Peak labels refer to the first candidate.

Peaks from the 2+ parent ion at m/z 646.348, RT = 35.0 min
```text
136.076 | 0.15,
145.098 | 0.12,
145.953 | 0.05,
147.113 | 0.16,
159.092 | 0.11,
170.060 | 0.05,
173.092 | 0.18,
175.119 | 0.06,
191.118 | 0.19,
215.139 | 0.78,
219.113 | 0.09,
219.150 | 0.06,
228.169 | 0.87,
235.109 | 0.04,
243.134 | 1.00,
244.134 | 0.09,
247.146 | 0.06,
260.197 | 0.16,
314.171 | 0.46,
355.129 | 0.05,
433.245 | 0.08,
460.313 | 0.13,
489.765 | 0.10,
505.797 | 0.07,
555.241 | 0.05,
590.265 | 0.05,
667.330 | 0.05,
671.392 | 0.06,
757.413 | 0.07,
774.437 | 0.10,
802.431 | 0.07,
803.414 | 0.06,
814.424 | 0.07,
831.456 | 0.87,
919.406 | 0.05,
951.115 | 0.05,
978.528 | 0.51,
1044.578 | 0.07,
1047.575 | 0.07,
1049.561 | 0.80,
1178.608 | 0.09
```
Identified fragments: y1 +K (147.113); y2 +L (260.197); y4 +SI (460.313); y7 +QGE (774.437); y8 +G (831.456); y9 +F (978.528); y9++ (489.765); y10 +A (1049.561); y11 +E (1178.608); b2 +LE (243.134); b3 +A (314.171); b9 (919.406); y7-NH3 (757.413); y8-NH3 (814.424); a2 (215.139); int. AF-CO (191.118); int. AF (219.113)
Potential peptides:
- LEAFGQGESILK (confidence 99%)
PTMs: none
Monoisotopic mass: 1290.6820 Da
Bonds covered: 9 of 11
Organism: Equus caballus
Observed mass: 1290.681 Da
Order not fixed by the main ion series: Q6-E8

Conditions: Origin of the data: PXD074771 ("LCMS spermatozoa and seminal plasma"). The biological material was derived from Equus caballus. Protein digestion was performed with trypsin. Instrument and fragmentation method: Q Exactive HF, HCD.